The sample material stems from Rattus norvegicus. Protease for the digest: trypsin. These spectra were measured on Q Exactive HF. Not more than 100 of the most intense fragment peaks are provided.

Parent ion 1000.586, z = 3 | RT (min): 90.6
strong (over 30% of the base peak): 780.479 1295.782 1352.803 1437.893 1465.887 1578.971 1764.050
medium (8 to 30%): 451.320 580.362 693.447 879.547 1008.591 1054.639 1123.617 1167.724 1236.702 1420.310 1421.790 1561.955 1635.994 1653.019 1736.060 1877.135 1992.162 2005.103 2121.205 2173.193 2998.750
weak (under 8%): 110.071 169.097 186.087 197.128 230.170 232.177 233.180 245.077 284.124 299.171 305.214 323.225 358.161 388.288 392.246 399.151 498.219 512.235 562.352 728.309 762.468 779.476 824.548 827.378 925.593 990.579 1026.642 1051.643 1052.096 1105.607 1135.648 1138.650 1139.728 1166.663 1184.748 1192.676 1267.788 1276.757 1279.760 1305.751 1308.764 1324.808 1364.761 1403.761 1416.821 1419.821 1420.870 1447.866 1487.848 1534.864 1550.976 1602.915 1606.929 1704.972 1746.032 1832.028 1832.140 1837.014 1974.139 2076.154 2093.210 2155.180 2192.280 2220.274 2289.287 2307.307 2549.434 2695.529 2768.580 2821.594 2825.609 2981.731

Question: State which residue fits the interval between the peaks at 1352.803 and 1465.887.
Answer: Measured gap 113.084 versus residue mass 113.084: a match to leucine or isoleucine (L/I).

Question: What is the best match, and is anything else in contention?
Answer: [+304.2071]-SK[+304.2071]TELQGLIGQLDEVSLEK[+304.2071]
Conf.: 0.99
Could also be: none found

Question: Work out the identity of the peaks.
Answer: 186.09 is int. QG; 245.08 is int. DE; 299.17 is int. LQG; 305.21 is cleaved tag; 358.16 is int. LDE; 392.25 is b1+; 451.32 is y1+; 562.35 is y2-H2O+; 580.36 is y2+; 693.45 is y3+; 762.47 is y4-H2O+; 780.48 is y4+; 824.55 is b2+; 879.55 is y5+; 925.59 is b3+; 990.58 is y6-H2O+; 1008.59 is y6+; 1026.64 is a4+; 1052.10 is b14-H2O++; 1054.64 is b4+; 1105.61 is y7-H2O+; 1123.62 is y7+; 1139.73 is a5+; 1167.72 is b5+; 1236.70 is y8+; 1267.79 is a6+; 1295.78 is b6+; 1324.81 is a7+; 1352.80 is b7+; 1364.76 is y9+; 1403.76 is y10-H2O+; 1421.79 is y10+; 1437.89 is a8+; 1447.87 is b8-H2O+; 1465.89 is b8+; 1534.86 is y11+; 1550.98 is a9+; 1561.96 is b9-NH3+; 1578.97 is b9+; 1635.99 is b10+; 1704.97 is y13+; 1736.06 is a11+; 1746.03 is b11-H2O+; 1764.05 is b11+; 1877.14 is b12+; 1974.14 is b13-H2O+; 1992.16 is b13+; 2093.21 is a14+; 2121.21 is b14+; 2192.28 is a15+; 2220.27 is b15+; 2289.29 is b16-H2O+; 2307.31 is b16+; 2549.43 is b18+

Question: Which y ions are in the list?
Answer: y1, y2, y3, y4, y5, y6, y7, y8, y9, y10, y11 and y13.

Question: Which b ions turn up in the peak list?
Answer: b1, b2, b3, b4, b5, b6, b7, b8, b9, b10, b11, b12, b13, b14, b15, b16 and b18.